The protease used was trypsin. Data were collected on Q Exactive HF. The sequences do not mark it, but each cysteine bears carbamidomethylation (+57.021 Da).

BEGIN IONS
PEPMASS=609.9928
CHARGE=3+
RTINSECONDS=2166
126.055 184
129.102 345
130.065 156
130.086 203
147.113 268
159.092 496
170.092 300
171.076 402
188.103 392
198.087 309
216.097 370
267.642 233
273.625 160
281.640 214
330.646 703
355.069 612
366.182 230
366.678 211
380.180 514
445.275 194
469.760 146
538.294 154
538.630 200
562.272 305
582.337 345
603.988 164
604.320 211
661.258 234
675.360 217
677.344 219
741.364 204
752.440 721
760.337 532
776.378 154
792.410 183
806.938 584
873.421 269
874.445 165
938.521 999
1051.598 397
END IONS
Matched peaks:
- y1-H2O, 129.102
- y1-NH3, 130.086
- y1, 147.113
- W immonium, 159.092
- a2, 188.103
- b2-H2O, 198.087
- b2, 216.097
- b6-H2O++, 273.625
- b7-H2O++, 330.646
- b8-H2O++, 380.180
- y4, 445.275
- y8++, 469.760
- y15+++, 538.294
- y15+++ 13C, 538.630
- int PGGHNV, 562.272
- y5, 582.337
- p-H2O+++, 603.988
- p-NH3+++, 604.320
- y7, 752.440
- b8-NH3, 760.337
- b15-NH3++, 776.378
- y15++, 806.938
- b9-NH3, 873.421
- y8, 938.521
- y9, 1051.598
Ranking:
#1 QSPGGHNVIWGLHNALK - 0.45
#2 QSPGGHNVIWGIHNALK - 0.45
Mass alone cannot separate the I and L versions.